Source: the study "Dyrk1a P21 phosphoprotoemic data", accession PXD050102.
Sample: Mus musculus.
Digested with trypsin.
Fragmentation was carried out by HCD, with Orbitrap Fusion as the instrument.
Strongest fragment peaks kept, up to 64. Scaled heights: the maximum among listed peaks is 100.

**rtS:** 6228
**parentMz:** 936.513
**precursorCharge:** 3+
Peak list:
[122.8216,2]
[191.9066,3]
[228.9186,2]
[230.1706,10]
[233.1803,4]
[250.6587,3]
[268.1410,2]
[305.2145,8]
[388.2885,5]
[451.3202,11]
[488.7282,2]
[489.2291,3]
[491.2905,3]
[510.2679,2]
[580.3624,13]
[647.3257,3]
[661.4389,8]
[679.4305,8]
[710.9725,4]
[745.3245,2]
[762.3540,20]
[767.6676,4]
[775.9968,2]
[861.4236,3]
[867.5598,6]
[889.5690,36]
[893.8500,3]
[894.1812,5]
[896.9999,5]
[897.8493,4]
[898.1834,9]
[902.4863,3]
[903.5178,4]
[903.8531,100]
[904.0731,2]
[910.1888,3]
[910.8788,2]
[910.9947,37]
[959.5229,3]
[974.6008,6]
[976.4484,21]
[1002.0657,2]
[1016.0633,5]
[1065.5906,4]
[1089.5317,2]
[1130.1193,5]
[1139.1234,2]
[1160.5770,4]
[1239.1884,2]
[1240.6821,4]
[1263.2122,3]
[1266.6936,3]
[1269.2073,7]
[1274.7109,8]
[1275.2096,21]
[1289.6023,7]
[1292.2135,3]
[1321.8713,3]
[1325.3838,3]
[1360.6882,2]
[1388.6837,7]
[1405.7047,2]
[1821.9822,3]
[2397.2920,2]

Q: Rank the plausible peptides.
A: [+42.0106]-S[+79.9663]RELHDVDLAEVK[+304.2071]PLVEK[+304.2071] [almost certain]

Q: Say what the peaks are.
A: 903.8531 [parent-H3PO4+++] | 910.9947 [b13-H3PO4++] | 889.5690 [y5+] | 976.4484 [b8-H3PO4+] | 762.3540 [b6-H3PO4+] | 580.3624 [y2+] | 451.3202 [y1+] | 679.4305 [y3+] | 305.2145 [tag ion] | 661.4389 [y6++] | 1289.6023 [b11-H3PO4+] | 1388.6837 [b12-H3PO4+] | 974.6008 [y12++] | 867.5598 [y10++] | 1016.0633 [b15-H3PO4++] | 1130.1193 [b17-H3PO4++] | 1065.5906 [b16-H3PO4++] | 710.9725 [y7++] | 1160.5770 [b10-H3PO4+] | 1321.8713 [y6+] | 647.3257 [b5-H3PO4+] | 861.4236 [b7-H3PO4+] | 959.5229 [b14-H3PO4++] | 1089.5317 [b9-H3PO4+] | 268.1410 [b2-H3PO4+] | 510.2679 [b4-H3PO4+] | 488.7282 [b8-H3PO4++]

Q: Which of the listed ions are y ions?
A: y1, y2, y3, y5, y6, y7, y10 and y12.

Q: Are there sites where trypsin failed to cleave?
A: The missed-cleavage count is 1, with no cut after R2.

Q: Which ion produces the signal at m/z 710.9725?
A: You are looking at y7++ at m/z 710.9725, which corresponds to the last 7 residues (VKPLVEK), charge 2+.